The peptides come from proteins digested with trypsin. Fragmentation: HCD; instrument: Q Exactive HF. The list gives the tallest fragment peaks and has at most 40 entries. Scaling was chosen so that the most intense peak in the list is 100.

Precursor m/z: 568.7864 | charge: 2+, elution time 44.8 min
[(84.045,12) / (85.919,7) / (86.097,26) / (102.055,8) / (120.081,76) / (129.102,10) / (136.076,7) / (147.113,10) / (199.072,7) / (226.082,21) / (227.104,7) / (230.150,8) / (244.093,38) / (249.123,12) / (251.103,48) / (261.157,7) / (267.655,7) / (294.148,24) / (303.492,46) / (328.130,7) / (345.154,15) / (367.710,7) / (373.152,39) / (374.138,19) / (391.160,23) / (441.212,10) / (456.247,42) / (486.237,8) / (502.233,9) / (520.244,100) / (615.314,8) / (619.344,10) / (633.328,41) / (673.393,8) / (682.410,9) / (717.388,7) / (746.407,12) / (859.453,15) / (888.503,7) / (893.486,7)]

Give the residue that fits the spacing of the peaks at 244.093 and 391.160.
Observed 147.067, residue mass 147.068, matched to phenylalanine (F).

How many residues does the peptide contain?
The peptide has 9 residues.

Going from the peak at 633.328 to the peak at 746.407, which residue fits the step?
A difference of 113.079 is observed; it matches leucine or isoleucine (L/I), residue mass 113.084.

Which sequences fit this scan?
ENFLLPEM(+15.99)K
How sure: almost certain

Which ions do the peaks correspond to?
{"520.244": "y4", "120.081": "immonium F", "456.247": "y4-64", "633.328": "y5", "373.152": "b3-18", "244.093": "b2", "86.097": "immonium L/I", "294.148": "y2", "391.160": "b3", "226.082": "b2-18", "374.138": "b3-17", "84.045": "immonium E-18", "746.407": "y6", "147.113": "y1", "129.102": "y1-18", "682.410": "y6-64", "502.233": "y4-18", "486.237": "b4-18", "230.150": "y2-64", "615.314": "y5-18", "102.055": "a1", "227.104": "int(PE)", "893.486": "y7"}